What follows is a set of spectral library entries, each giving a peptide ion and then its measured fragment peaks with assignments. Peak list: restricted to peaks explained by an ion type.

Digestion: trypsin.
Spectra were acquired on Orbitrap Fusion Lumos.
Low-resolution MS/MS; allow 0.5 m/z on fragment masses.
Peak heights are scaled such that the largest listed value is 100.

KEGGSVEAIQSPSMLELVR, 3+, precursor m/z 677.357
379.95	6	b8 2+
472.86	12	y8 2+
516.62	19	y9 2+
558.48	7	b6
629.64	19	y5
659.44	6	a7
687.51	22	b7
740.50	8	b8-H2O
760.54	13	y6
829.61	6	y7-H2O
847.64	26	y7
853.61	6	b9-H2O
871.58	41	b9
926.62	6	y8-H2O
944.67	100	y8
999.59	15	b10
1013.63	12	y9-H2O
1031.65	73	y9
1068.62	7	b11-H2O
1086.64	17	b11
1141.63	6	y10-H2O
1159.70	34	y10
Certainty: 99%

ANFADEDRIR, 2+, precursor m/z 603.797
175.16	32	y1
186.22	32	b2
333.18	26	b3
344.84	63	y5 2+
404.29	40	b4
444.37	56	y3
502.54	27	y8-H2O 2+
511.38	57	y8 2+
568.63	56	y9 2+
594.67	100	precursor-H2O 2+
803.40	30	y6
919.45	37	b8
1032.51	38	b9
Certainty: 99%

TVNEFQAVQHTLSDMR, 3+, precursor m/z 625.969
485.49	9	y8-H2O 2+
508.38	9	y4
544.10	11	y9 2+
579.61	22	y10 2+
643.61	13	y11 2+
717.15	53	y12 2+
722.51	21	y6
772.61	13	y13-H2O 2+
781.65	28	y13 2+
790.56	11	b7
838.72	100	y14 2+
859.50	39	y7
970.49	15	y8-NH3
987.56	58	y8
988.48	12	y8 isotope
1086.59	29	y9
1157.61	33	y10
1268.68	9	y11-NH3
1285.66	15	y11
Certainty: 99%

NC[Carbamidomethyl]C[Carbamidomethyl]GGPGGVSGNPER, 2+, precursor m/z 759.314
175.15	5	y1
275.10	19	b2
384.19	5	y3-NH3
401.22	31	y3
435.15	15	b3
485.43	18	y10 2+
515.27	8	y4
532.22	5	b5-NH3
549.21	5	b5
572.28	18	y5
629.34	4	b6-NH3
659.36	54	y6
693.38	6	y14-H2O 2+
702.52	7	y14 2+
740.52	8	y7-H2O
742.36	14	b8-H2O
750.12	18	precursor-H2O 2+
815.47	24	y8
859.40	6	b9
872.47	15	y9
969.51	100	y10
1026.55	49	y11
1065.57	6	y12-H2O
1083.52	94	y12
1117.46	5	b12
1226.59	5	y13-NH3
1243.61	93	y13
Certainty: 99%